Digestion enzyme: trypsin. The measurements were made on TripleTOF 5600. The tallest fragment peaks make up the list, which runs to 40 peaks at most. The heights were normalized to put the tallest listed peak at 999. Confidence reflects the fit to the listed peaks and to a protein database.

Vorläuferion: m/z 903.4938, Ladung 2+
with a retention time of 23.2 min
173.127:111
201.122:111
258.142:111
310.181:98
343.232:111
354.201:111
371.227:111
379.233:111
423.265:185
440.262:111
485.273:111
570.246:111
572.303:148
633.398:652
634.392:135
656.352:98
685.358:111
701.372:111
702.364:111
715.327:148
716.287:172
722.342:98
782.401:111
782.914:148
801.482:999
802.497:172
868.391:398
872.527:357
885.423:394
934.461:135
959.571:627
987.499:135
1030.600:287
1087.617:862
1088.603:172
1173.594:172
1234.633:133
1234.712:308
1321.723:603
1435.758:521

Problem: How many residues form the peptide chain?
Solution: 18 amino acid residues.

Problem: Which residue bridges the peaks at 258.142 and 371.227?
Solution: They sit 113.085 apart, and that matches leucine or isoleucine (L/I) (residue mass 113.084).

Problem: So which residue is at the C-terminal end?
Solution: It is lysine (K).

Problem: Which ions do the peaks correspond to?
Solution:
310.181 y(2)
423.265 y(3)
633.398 y(5)
801.482 y(7)
872.527 y(8)
959.571 y(9)
1030.600 y(10)
1087.617 y(11)
1321.723 y(13)
1435.758 y(14)
201.122 b(2)
258.142 b(3)
371.227 b(4)
485.273 b(5)
572.303 b(6)
934.461 b(10)
1173.594 b(13)
701.372 b(7)-18
987.499 b(11)-18
173.127 a(2)
343.232 a(4)
379.233 int. PAPL

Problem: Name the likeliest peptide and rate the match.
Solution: SIGINSFGASAPAPLLYK
Posterior probability: 99%

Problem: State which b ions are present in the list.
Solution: b2, b3, b4, b5, b6, b10 and b13.